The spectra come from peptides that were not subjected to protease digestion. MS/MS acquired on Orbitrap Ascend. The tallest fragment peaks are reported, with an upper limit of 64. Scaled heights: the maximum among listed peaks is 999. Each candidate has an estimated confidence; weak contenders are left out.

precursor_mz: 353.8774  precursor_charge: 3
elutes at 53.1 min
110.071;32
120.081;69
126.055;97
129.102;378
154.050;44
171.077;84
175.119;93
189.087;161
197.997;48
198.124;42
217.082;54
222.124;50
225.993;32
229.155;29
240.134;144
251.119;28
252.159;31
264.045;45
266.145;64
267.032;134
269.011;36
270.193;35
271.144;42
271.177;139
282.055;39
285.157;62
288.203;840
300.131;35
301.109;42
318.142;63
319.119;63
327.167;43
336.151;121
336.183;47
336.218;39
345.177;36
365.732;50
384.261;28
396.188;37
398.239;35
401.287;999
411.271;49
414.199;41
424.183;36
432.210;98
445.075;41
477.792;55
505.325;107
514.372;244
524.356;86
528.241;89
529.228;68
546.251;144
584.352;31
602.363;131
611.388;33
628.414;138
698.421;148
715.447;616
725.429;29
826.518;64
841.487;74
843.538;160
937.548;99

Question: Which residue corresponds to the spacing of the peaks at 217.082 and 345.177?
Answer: The interval measures 128.095 and matches lysine (K), residue mass 128.095.

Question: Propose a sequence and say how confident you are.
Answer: SEKSNLIRI
Confidence: 0.99

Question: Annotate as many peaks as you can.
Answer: {"a2": 189.087, "b2": 217.082, "y2-H2O": 270.193, "y2-NH3": 271.177, "y2": 288.203, "b3-H2O": 327.167, "b3": 345.177, "y3-NH3": 384.261, "y3": 401.287, "b4-H2O": 414.199, "b4": 432.210, "y8-H2O++": 477.792, "y4": 514.372, "b5-H2O": 528.241, "b5-NH3": 529.228, "b5": 546.251, "y5-NH3": 611.388, "y5": 628.414, "y6-NH3": 698.421, "y6": 715.447, "y7-NH3": 826.518, "y7": 843.538}

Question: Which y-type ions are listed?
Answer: y2, y3, y4, y5, y6 and y7.

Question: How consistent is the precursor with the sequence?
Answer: The theoretical m/z is 353.8767, which gives an error of +1.8 ppm.